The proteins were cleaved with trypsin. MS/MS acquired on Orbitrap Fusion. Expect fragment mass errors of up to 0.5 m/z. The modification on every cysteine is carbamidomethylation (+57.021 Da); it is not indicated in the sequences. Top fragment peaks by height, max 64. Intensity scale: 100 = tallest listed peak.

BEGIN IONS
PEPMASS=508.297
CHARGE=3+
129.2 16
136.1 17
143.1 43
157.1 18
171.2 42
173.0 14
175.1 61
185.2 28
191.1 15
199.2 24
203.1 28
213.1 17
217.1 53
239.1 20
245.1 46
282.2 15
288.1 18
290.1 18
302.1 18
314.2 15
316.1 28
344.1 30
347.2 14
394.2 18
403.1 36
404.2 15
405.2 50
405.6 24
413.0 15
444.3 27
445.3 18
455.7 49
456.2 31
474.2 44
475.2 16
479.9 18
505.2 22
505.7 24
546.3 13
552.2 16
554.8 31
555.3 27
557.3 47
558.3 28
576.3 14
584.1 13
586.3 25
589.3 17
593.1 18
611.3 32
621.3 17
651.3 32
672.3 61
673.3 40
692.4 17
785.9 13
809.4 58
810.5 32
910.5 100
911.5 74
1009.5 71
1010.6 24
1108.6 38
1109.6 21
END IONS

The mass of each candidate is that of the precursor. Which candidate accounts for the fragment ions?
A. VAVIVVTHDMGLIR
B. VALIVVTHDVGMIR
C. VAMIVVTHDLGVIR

The peptide is VAMIVVTHDLGVIR (C).

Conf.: near certain, 99%
Assignments: 143.1 -> a2 | 157.1 -> y1-H2O | 171.2 -> b2 | 175.1 -> y1 | 288.1 -> y2 | 302.1 -> b3 | 405.2 -> y7²⁺ | 444.3 -> y4 | 455.7 -> y8²⁺ | 505.7 -> y9²⁺ | 554.8 -> y10²⁺ | 557.3 -> y5 | 611.3 -> y11²⁺ | 672.3 -> y6 | 809.4 -> y7 | 810.5 -> y7+i | 910.5 -> y8 | 911.5 -> y8+i | 1009.5 -> y9 | 1010.6 -> y9+i | 1108.6 -> y10 | 1109.6 -> y10+i